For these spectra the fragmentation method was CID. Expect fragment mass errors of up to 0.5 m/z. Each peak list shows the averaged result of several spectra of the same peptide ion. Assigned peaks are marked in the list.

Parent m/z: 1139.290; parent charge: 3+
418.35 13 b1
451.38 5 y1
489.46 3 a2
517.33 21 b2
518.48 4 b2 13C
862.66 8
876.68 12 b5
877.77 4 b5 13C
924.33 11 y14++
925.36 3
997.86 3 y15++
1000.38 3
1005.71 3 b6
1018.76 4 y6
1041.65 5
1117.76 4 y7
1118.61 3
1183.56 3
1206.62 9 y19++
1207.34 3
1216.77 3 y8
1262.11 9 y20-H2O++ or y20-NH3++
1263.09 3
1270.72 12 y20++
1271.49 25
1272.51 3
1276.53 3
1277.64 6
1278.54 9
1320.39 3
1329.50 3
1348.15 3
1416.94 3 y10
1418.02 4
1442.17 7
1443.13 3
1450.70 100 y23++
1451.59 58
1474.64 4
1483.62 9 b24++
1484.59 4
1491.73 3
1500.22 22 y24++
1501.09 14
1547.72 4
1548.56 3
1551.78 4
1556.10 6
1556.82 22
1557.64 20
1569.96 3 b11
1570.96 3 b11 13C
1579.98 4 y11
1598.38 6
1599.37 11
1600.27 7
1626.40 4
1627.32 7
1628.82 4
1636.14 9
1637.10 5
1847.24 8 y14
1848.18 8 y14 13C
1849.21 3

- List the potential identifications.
  [iTRAQ8plex]-LVPFDEGC[Carbamidomethyl]LSFPGIYAEVVRPQSVK[iTRAQ8plex]
Conf.: 99%
Close rivals: nothing close

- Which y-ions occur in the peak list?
  y1, y6, y7, y8, y10, y11, y14, y15, y19, y20, y23 and y24.

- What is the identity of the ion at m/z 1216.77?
  The peak at m/z 1216.77 comes from y8, that is, the last 8 residues (VVRPQSVK), charge 1+.

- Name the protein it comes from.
  Peptide deformylase 1B, chloroplastic/mitochondrial (PDF1B, Q9FUZ2), residues 164 to 188.

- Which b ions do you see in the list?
  b1, b2, b5, b6, b11 and b24.